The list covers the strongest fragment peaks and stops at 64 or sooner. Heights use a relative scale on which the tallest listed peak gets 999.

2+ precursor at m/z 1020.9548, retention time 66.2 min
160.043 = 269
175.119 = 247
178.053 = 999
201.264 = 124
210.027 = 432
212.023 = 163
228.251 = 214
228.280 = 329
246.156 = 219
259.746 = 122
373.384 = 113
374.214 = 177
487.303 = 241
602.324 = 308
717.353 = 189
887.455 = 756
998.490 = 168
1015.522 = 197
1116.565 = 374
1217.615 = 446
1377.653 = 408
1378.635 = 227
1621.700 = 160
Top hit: FGTNDEC[+57.0215]TTQGLDDLQAR (99%)
Error: +4.7 ppm
Share of listed intensity explained: 57%
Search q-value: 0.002
Measured neutral mass: 2039.895 Da
Residues whose order the peaks leave open: F1-N4, D5-E6, G11-L12
What each peak is: 175.119 is y1, 246.156 is y2, 374.214 is y3, 487.303 is y4, 602.324 is y5, 717.353 is y6, 887.455 is y8, 998.490 is y9-NH3, 1015.522 is y9, 1116.565 is y10, 1217.615 is y11, 1377.653 is y12, 1621.700 is y14

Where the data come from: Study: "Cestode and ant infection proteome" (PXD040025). The sample originates from Temnothorax nylanderi. Haemolymph in ammonium bicarbonate, reduced (DTT), alkylated (iodoacetamide), LysC/trypsin digested, C18 StageTip; nanoLC 50 cm C18, 90 min gradient, Orbitrap Exploris 480 Top20 DDA with HCD. Digested with trypsin. Precursor fragmentation: HCD.